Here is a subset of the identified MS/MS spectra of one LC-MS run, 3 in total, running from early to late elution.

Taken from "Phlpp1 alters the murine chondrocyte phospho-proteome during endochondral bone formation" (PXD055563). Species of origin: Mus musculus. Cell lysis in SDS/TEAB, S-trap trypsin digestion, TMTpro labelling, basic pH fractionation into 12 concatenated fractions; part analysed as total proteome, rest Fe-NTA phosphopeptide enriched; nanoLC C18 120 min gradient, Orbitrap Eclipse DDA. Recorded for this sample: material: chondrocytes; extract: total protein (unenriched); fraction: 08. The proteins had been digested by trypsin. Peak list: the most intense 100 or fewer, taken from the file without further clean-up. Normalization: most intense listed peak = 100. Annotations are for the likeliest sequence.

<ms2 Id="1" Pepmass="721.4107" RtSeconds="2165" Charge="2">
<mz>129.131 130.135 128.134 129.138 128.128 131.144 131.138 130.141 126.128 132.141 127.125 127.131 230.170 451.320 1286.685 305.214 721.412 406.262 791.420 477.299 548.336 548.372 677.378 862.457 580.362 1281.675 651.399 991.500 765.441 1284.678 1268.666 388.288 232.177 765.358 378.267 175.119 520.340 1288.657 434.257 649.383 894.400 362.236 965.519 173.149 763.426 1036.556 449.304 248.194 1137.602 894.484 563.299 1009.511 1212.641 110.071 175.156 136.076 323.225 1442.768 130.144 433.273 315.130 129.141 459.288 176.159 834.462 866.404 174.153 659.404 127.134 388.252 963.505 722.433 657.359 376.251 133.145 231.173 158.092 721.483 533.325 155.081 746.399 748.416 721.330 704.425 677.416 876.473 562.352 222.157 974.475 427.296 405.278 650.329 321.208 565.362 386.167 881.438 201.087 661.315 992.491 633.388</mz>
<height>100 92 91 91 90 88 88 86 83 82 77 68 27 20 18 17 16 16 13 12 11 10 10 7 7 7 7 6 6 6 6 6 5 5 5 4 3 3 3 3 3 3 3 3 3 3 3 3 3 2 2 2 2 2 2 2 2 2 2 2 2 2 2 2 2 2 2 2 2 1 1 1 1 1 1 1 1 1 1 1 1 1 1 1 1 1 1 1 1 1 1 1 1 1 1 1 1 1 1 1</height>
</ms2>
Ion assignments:
126.128: reporter ion
127.125: reporter ion
127.131: reporter ion
127.134: reporter ion
128.128: reporter ion
128.134: reporter ion
129.131: reporter ion
129.138: reporter ion
129.141: reporter ion
130.135: reporter ion
130.141: reporter ion
130.144: reporter ion
131.138: reporter ion
131.144: reporter ion
132.141: reporter ion
133.145: reporter ion
201.087: int. AE
305.214: cleaved tag
315.130: int. AEN
378.267: a(1)
386.167: int. AAEN
406.262: b(1)
449.304: a(2)
451.320: y(1)
459.288: b(2)-H2O
477.299: b(2)
520.340: a(3)
548.336: b(3)
562.352: y(2)-H2O
580.362: y(2)
633.388: y(3)-H2O
649.383: a(4)
651.399: y(3)
677.378: b(4)
721.412: parent 2+
748.416: y(4)-NH3
763.426: a(5)
765.441: y(4)
791.420: b(5)
834.462: a(6)
862.457: b(6)
876.473: y(5)-H2O
894.484: y(5)
963.505: a(7)
965.519: y(6)
974.475: b(7)-NH3
991.500: b(7)
1036.556: y(7)
Sequence: [TMTpro]-TAAENAEK[TMTpro] (prob. 99%)
Bond coverage: 7 of 7; Protein: Leucine-rich repeat flightless-interacting protein 2 (Lrrfip2, Q91WK0)
Probably mixed in: [TMTpro]-EESDEPK[TMTpro], charge 2, m/z 721.39; its peaks: y(2) 548.372, b(2) 563.299, b(3) 650.329, y(3) 677.416, b(4) 765.358, b(5) 894.400

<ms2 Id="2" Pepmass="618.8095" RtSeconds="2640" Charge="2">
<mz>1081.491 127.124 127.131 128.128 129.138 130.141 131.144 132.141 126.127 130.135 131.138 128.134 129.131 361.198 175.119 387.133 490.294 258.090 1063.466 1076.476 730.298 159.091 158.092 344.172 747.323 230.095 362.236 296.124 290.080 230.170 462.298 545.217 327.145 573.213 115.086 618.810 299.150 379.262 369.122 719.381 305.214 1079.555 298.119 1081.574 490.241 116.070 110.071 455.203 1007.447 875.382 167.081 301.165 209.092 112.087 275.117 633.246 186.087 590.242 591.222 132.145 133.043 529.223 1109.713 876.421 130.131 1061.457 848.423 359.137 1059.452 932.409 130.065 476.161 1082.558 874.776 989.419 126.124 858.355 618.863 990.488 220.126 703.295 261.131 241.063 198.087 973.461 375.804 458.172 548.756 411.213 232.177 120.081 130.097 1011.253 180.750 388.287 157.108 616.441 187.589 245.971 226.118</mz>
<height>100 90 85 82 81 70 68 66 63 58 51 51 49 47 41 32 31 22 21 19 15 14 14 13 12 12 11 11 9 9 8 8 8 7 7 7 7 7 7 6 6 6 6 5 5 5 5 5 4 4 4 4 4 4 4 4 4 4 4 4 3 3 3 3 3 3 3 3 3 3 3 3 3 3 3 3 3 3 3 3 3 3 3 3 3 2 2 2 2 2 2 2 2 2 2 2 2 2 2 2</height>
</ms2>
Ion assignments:
112.087: R-NH3 immonium
126.124: reporter ion
126.127: reporter ion
127.124: reporter ion
127.131: reporter ion
128.128: reporter ion
128.134: reporter ion
129.131: reporter ion
129.138: reporter ion
130.131: reporter ion
130.135: reporter ion
130.141: reporter ion
131.138: reporter ion
131.144: reporter ion
132.141: reporter ion
132.145: reporter ion
133.043: C(cam) immonium
157.108: y(1)-H2O
158.092: y(1)-NH3
159.091: W immonium
175.119: y(1)
305.214: cleaved tag
344.172: y(2)-NH3
361.198: y(2)
362.236: b(1)
369.122: int. PC[Carbamidomethyl]E-H2O
387.133: int. PC[Carbamidomethyl]E
462.298: a(2)
476.161: int. C[Carbamidomethyl]EW
490.241: y(3)
490.294: b(2)
573.213: int. PC[Carbamidomethyl]EW
618.810: parent 2+
633.246: y(4)-NH3
730.298: y(5)-NH3
747.323: y(5)
848.423: a(5)
858.355: y(6)-NH3
875.382: y(6)
876.421: b(5)
Sequence: [TMTpro]-GQPC[Carbamidomethyl]EWR (prob. 95%)
Bond coverage: 5 of 6

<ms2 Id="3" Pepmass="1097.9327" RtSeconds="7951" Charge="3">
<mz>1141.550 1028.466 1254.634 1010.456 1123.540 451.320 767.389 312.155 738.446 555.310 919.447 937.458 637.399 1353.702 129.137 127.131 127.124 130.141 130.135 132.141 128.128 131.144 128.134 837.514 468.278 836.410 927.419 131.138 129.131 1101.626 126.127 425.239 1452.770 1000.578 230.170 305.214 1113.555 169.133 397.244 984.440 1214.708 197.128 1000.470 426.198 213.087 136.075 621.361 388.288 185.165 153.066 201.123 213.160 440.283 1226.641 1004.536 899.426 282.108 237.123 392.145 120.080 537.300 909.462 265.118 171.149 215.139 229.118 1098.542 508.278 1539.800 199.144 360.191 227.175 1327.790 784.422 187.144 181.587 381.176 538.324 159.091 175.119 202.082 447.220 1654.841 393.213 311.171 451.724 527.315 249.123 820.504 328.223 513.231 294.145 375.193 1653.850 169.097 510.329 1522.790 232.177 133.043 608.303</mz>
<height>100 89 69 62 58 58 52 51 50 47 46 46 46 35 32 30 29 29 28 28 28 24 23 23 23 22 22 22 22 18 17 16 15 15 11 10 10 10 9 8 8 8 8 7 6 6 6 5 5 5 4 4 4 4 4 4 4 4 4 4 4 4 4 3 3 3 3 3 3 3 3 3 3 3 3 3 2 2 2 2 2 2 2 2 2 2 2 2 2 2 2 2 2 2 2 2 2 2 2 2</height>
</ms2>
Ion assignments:
126.127: reporter ion
127.124: reporter ion
127.131: reporter ion
128.128: reporter ion
128.134: reporter ion
129.131: reporter ion
129.137: reporter ion
130.135: reporter ion
130.141: reporter ion
131.138: reporter ion
131.144: reporter ion
132.141: reporter ion
133.043: C(cam) immonium
136.075: Y immonium
159.091: W immonium
169.133: int. PV-CO
171.149: int. VV-CO
185.165: int. IV-CO
187.144: int. TI-CO
197.128: int. PV
199.144: int. VV
201.123: int. VT
202.082: int. SN
213.087: int. PD
213.160: int. IV
215.139: int. TI
227.175: int. II
229.118: int. DI
237.123: int. TY-CO
265.118: int. TY
305.214: cleaved tag
311.171: int. NPV
312.155: int. PVD
328.223: int. TII
425.239: int. PVDI
426.198: int. NPVD
440.283: a(1)
451.320: y(1)
468.278: b(1)
527.315: a(2)
537.300: b(2)-H2O
538.324: int. PVDIL
555.310: b(2)
637.399: y(2)
738.446: y(3)
767.389: b(4)
837.514: y(4)
899.426: a(5)
927.419: b(5)
1000.470: a(6)
1000.578: y(5)
1010.456: b(6)-H2O
1028.466: b(6)
1101.626: y(6)
1113.555: a(7)
1123.540: b(7)-H2O
1141.550: b(7)
1214.708: y(7)
1226.641: a(8)
1254.634: b(8)
1327.790: y(8)
1353.702: b(9)
1452.770: b(10)
1539.800: b(11)
1653.850: b(12)
1654.841: b(12) M+1
Sequence: [TMTpro]-YSPDC[Carbamidomethyl]TIIVVSNPVDILTYVTWK[TMTpro] (prob. 99%)
Bond coverage: 19 of 22; Protein: L-lactate dehydrogenase B chain (Ldhb, P16125)